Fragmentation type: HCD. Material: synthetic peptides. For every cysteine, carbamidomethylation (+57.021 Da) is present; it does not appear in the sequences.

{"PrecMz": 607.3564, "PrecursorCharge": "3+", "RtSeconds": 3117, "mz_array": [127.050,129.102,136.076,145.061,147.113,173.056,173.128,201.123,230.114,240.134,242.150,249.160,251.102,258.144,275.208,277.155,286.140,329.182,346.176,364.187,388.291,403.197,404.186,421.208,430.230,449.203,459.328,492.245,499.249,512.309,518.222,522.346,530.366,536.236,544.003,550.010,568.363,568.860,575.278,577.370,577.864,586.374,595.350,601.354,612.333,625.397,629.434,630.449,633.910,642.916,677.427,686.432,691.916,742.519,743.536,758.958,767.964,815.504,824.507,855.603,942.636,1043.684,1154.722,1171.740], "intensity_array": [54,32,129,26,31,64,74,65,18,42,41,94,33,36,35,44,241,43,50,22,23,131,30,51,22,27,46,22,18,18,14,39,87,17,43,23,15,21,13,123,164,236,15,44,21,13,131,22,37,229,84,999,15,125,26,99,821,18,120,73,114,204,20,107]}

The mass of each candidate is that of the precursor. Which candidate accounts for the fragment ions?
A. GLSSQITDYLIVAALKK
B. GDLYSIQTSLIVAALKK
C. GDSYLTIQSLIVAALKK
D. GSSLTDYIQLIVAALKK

Best fit: B
Totals of matched b and y ions: 9 for A, 21 for B, 13 for C and 9 for D.

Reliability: 99%
Fragment ions: y_1-H2O (129.102); Imm-Y (136.076); a_2 (145.061); y_1 (147.113); b_2 (173.056); SI-CO internal (173.128); SI internal (201.123); QT internal (230.114); IQ internal (242.150); LY-CO internal (249.160); YS internal (251.102); a_3 (258.144); y_2 (275.208); LY internal (277.155); b_3 (286.140); SIQ internal (329.182); LYS-H2O internal (346.176); LYS internal (364.187); y_3 (388.291); a_4 (421.208); SIQT internal (430.230); b_4 (449.203); y_4 (459.328); YSIQ internal (492.245); y_14+++ (512.309); b_5-H2O (518.222); y_10++ (522.346); y_5 (530.366); b_5 (536.236); y_15+++ (550.010); y_11-H2O++ (577.370); y_11-NH3++ (577.864); y_11++ (586.374); prec-H2O+++ (601.354); y_6 (629.434); y_12-H2O++ (633.910); y_12++ (642.916); y_13-H2O++ (677.427); y_13++ (686.432); y_7 (742.519); y_14-H2O++ (758.958); y_14++ (767.964); y_15-H2O++ (815.504); y_15++ (824.507); y_8 (855.603); y_9 (942.636); y_10 (1043.684); y_11-NH3 (1154.722); y_11 (1171.740)